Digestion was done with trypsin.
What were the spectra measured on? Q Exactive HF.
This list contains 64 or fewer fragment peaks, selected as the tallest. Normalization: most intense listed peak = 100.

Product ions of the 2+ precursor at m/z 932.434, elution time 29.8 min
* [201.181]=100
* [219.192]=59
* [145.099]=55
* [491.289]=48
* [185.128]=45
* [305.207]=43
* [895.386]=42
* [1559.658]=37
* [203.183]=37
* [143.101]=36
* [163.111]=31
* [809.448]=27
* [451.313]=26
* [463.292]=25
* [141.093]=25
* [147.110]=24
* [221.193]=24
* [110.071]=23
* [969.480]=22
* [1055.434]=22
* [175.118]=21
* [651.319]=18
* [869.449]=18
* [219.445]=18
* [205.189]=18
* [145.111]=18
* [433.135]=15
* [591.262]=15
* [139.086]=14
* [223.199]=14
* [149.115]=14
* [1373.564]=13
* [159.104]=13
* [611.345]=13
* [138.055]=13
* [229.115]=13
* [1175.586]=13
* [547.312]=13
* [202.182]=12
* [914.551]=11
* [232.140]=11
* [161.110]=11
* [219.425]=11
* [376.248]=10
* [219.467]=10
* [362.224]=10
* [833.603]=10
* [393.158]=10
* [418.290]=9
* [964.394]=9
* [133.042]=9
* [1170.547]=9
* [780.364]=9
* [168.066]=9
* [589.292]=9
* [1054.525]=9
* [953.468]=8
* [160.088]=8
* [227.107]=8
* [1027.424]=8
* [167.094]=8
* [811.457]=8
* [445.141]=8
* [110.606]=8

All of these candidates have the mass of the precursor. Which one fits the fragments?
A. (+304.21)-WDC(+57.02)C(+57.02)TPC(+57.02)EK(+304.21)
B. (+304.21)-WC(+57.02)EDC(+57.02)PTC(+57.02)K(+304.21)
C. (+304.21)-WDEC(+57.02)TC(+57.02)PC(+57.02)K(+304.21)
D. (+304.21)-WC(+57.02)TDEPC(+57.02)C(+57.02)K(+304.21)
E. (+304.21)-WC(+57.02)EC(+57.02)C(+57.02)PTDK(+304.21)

Option B, (+304.21)-WC(+57.02)EDC(+57.02)PTC(+57.02)K(+304.21). Number of matched b and y ions: 4 for A, 10 for B, 6 for C, 5 for D and 5 for E.

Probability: 0.99
Fragment annotation: [(133.042, "imm. C(cam)"), (451.313, "y1"), (463.292, "a1"), (491.289, "b1"), (611.345, "y2"), (651.319, "b2"), (780.364, "b3"), (809.448, "y4"), (895.386, "b4"), (969.480, "y5"), (1027.424, "a5"), (1055.434, "b5"), (1373.564, "y8")]